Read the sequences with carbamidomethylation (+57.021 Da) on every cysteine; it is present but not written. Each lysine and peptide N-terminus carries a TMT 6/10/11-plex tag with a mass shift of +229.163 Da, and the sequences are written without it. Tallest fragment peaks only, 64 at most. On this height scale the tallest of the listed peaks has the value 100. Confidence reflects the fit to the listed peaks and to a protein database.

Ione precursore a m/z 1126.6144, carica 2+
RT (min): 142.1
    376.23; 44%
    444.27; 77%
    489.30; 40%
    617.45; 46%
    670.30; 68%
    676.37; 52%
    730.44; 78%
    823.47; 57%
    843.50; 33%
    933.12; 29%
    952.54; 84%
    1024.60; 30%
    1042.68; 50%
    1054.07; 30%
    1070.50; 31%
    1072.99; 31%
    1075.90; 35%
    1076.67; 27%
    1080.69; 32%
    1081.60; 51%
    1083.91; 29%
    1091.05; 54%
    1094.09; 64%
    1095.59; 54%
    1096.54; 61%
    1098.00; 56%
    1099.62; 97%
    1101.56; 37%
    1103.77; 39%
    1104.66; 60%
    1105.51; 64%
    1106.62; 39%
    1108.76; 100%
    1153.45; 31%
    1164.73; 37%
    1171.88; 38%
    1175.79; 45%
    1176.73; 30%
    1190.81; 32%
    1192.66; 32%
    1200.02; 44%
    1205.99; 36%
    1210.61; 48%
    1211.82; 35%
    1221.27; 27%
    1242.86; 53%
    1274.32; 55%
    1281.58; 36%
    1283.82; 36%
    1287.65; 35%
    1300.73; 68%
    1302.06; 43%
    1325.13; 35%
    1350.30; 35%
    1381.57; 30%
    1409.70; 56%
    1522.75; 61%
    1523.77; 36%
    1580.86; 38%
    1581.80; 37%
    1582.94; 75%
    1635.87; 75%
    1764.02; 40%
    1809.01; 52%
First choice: VDMTFEEEAQLLQLK
ID confidence: 0.99
Other possibilities: -
Molecular formula: C95[13C]8H168N20[15N]2O31S
Calculated mass: 2251.2176 Da
Intensity explained: 37%
Bond coverage: 12 of 14
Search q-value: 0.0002
Source protein: Peptidyl-prolyl cis-trans isomerase FKBP8 (FKBP8, Q14318)
Location: 257-271
Organism: Homo sapiens
Residues the ladder does not order: V1-D2, M3-T4
Annotated peaks:
* 376.23 = y1
* 444.27 = b2
* 489.30 = y2
* 617.45 = y3
* 676.37 = b4
* 730.44 = y4
* 823.47 = b5
* 843.50 = y5
* 952.54 = b6
* 1042.68 = y7
* 1081.60 = b7
* 1171.88 = y8
* 1210.61 = b8
* 1281.58 = b9
* 1300.73 = y9
* 1409.70 = b10
* 1522.75 = b11
* 1523.77 = b11 M+1
* 1635.87 = b12
* 1764.02 = b13
* 1809.01 = y13

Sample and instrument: Source species: Homo sapiens. Enzyme used for proteolysis: trypsin. These are CID spectra acquired on Orbitrap Fusion. Fragment m/z values are accurate only to about 0.5.